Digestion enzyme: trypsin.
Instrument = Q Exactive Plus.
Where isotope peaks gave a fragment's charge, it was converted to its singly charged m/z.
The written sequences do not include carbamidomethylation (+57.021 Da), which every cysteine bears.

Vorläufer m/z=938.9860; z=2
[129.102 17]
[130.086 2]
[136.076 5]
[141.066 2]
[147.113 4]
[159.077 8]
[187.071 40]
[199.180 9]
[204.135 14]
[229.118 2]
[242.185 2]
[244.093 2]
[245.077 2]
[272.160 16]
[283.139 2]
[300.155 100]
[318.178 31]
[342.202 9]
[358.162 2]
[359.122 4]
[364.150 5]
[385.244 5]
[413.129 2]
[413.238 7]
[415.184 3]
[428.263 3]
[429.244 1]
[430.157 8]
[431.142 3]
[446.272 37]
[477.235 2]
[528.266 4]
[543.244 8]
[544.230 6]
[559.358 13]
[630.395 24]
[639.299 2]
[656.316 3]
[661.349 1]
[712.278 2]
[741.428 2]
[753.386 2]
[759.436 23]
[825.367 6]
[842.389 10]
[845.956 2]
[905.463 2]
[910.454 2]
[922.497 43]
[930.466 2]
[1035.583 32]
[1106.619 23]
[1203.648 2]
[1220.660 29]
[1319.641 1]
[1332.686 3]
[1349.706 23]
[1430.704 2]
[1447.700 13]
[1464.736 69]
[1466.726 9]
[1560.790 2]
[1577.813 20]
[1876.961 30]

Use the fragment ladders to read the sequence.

The precursor has m/z 938.9860 and charge 2+, which gives a neutral mass of 1875.957 Da.

y ladder from the C-terminus, baseline water + proton = 19.018:
y1 147.113: +128.095 = K
y2 204.135: +57.022 = G
y3 318.178: +114.043 = N
y4 446.272: +128.094 = K
y5 559.358: +113.086 = L/I
y6 630.395: +71.037 = A
y7 759.436: +129.041 = E
y8 922.497: +163.061 = Y
y9 1035.583: +113.086 = L/I
y10 1106.619: +71.036 = A
y11 1220.660: +114.041 = N
y12 1349.706: +129.046 = E
y13 1464.736: +115.030 = D
y14 1577.813: +113.077 = L/I
Step from the last y ion to MH+: 299.15 = tentatively L/I + W, order unknown

b series | from N-terminus | start H+ (1.007):
b 187.071: +186.064 = tentatively W, or A + D, or E + G, order unknown
b 300.155: +113.084 = L/I
b 413.238: +113.083 = L/I
b 528.266: +115.028 = D
b 842.389: +314.123 = tentatively Q + W, order unknown

Result: <gap 186.064>LLDENALYEALKNGK, incomplete where a mass is shown. I and L are not distinguished.

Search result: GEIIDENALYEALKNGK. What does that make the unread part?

186.064 Da is GE, whose residues add up to 186.064.
Peptide mass: 1875.958 Da (calculated).

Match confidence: 99%
Peaks accounted for: b3 = 300.155, y13 = 1464.736, y8 = 922.497, b2 = 187.071, y4 = 446.272, y9 = 1035.583, y3 = 318.178, parent = 1876.961, y11 = 1220.660, y6 = 630.395, y12 = 1349.706, y7 = 759.436, y10 = 1106.619, y14 = 1577.813, y1-H2O = 129.102, a3 = 272.160, y2 = 204.135, y13-NH3 = 1447.700, y5 = 559.358, b8 = 842.389, internal-IID = 342.202, internal-DENA = 430.157, a2 = 159.077, b4 = 413.238, b8-NH3 = 825.367, imm Y = 136.076, a4 = 385.244, internal-YEA = 364.150, internal-DEN = 359.122, y1 = 147.113, b5 = 528.266, y4-H2O = 428.263, y12-NH3 = 1332.686, internal-DE = 245.077, y14-NH3 = 1560.790, internal-IDE = 358.162, b6-H2O = 639.299, y7-H2O = 741.428, parent-NH3(2+) = 930.466, internal-ID = 229.118, y11-NH3 = 1203.648, internal-ALYE = 477.235, internal-EN = 244.093, internal-LK = 242.185, y1-NH3 = 130.086, y8-NH3 = 905.463, y15(2+) = 845.956, y4-NH3 = 429.244